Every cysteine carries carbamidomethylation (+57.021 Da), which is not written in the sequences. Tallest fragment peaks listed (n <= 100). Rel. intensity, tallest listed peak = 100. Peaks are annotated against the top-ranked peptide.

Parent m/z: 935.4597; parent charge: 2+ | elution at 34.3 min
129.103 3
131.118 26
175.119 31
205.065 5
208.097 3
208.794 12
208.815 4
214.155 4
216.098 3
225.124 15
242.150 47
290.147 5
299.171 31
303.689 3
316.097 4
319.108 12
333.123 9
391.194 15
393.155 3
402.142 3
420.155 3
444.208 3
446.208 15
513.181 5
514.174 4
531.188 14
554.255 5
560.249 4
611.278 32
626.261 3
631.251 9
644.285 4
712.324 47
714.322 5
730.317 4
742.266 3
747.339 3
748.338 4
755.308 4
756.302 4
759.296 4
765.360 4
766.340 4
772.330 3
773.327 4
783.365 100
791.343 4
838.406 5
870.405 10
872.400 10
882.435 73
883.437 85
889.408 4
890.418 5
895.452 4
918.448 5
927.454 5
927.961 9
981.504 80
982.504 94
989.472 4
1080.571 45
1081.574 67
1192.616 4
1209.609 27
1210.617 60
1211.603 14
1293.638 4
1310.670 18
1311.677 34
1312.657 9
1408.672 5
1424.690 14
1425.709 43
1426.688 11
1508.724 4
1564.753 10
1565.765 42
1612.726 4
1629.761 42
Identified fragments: y1 +R = 175.119, y2 +D = 290.147, y3 +T = 391.194, y4 +Y = 554.255, y5 +G = 611.278, y6 +T = 712.324, y7 +A = 783.365, y8 +V = 882.435, y9 +V = 981.504, y10 +V = 1080.571, y11 +E = 1209.609, y12 +T = 1310.670, y13 +N = 1424.690, b2 +IQ = 242.150, b3 +G = 299.171, b4 +M[+15.9949] = 446.208, b5 +N = 560.249, b8 +TEV = 889.408, y7-H2O = 765.360, y7-NH3 = 766.340, y12-NH3 = 1293.638, y15-CH4SO = 1564.753, y16-NH3++ = 870.405, b2-NH3 = 225.124, b7-H2O = 772.330, a2 = 214.155, int. GM[+15.9949] = 205.065, int. NT = 216.098, int. GM[+15.9949]N = 319.108, int. QGM[+15.9949] = 333.123, int. GM[+15.9949]NT = 420.155, int. NTEV = 444.208, y9 isotope = 982.504
Proposed peptide: IQGM[+15.9949]NTEVVVATGYTDR
Estimated confidence: secure
Alternative assignments: n/a
Monoisotopic mass: 1868.8938 Da
Matched intensity: 56%
Bond coverage: 15 of 16
Residues the ladder does not order: I1-Q2

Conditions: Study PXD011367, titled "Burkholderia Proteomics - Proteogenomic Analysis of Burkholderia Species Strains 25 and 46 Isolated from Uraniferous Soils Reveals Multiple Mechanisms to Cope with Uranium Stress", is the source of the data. Organism of origin: Burkholderia sp. H5.7(2011). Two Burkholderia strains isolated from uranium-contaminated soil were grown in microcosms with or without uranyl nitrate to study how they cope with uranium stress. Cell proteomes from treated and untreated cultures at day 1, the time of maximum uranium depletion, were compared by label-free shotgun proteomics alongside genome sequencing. Sample conditions: strain: SRS-46; genome: SAMN08567954; material: cells; treatment: uranyl nitrate; dose: 1000 µM uranium; time: 1 day; medium: 4 M medium with 0.04% yeast extract. Digestion was done with trypsin. Instrument: Q Exactive.